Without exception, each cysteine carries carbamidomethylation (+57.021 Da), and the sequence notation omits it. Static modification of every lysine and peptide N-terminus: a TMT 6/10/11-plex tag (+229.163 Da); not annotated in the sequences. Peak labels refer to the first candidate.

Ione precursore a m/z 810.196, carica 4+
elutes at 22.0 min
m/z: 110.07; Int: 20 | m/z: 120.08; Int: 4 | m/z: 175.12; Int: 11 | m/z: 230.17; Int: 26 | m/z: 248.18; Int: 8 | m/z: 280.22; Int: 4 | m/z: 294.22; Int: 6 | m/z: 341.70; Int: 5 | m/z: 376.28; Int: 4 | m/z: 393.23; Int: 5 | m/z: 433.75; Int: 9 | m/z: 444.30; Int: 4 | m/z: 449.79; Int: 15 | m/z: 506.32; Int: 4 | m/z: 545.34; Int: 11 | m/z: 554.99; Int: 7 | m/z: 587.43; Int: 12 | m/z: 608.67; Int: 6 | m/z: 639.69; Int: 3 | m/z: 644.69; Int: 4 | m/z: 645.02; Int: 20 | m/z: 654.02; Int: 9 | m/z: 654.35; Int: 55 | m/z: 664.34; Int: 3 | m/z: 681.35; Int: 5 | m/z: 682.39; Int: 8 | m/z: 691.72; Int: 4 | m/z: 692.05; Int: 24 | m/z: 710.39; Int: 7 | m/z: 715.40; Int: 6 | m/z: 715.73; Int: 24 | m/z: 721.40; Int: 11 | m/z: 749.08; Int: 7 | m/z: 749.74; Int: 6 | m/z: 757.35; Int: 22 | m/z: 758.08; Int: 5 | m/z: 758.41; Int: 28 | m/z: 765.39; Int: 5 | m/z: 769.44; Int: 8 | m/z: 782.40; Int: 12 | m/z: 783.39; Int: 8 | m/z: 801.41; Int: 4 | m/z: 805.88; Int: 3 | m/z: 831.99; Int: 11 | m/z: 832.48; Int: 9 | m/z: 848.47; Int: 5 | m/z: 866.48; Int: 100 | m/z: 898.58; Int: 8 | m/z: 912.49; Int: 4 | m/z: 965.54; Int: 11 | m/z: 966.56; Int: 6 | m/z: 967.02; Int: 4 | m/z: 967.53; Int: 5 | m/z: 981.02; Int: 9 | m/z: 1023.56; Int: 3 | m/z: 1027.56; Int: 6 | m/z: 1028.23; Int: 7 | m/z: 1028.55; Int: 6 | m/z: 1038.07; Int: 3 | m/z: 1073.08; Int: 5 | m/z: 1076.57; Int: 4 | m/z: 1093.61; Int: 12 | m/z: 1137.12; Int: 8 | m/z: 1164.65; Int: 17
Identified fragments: none
Best match: none found
Observed mass: 3236.755 Da

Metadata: Organism: Homo sapiens. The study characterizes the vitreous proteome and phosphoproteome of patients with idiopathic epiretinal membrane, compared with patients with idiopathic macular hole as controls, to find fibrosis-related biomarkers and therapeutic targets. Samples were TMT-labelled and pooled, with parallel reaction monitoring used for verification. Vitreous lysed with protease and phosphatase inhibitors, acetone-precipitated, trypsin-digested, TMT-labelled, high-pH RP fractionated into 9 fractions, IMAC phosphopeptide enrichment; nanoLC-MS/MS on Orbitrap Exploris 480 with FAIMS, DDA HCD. Sample details: material: vitreous humor. Digestion enzyme: trypsin. Acquisition: HCD on Orbitrap Exploris 480.